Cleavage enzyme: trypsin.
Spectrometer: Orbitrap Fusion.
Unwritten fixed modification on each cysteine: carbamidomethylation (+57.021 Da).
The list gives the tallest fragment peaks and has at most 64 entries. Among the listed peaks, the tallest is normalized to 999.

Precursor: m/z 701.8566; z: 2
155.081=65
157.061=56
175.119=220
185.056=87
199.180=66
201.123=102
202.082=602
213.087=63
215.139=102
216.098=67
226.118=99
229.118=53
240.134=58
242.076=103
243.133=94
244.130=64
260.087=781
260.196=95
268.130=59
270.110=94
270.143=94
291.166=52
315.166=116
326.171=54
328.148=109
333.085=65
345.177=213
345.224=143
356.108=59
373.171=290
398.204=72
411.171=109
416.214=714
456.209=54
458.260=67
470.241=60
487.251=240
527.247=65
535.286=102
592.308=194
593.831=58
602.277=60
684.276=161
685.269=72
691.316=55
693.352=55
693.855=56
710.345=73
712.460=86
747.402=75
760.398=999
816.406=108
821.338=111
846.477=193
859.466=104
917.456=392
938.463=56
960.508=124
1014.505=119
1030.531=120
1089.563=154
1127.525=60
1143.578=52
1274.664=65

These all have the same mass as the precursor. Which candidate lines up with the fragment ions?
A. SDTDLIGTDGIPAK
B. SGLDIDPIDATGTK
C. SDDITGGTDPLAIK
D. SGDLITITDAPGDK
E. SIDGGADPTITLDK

Candidate D, SGDLITITDAPGDK. Matched b and y ion counts: 0 for A, 3 for B, 1 for C, 8 for D and 3 for E.

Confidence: 0.99
Peak labels: 226.118 = int(APG); 242.076 = b3-H2O; 244.130 = y2-H2O; 260.087 = b3; 270.110 = int(PGD); 345.177 = a4; 373.171 = b4; 398.204 = y4-H2O; 416.214 = y4; 487.251 = y5; 602.277 = y6; 816.406 = y8; 917.456 = y9; 1030.531 = y10
Probable co-eluting peptide: SNIETVPAGPFSGK (2+), giving 202.082 = b2; 291.166 = y3; 315.166 = b3; 535.286 = y5; 592.308 = y6; 760.398 = y8; 859.466 = y9; 960.508 = y10; 1089.563 = y11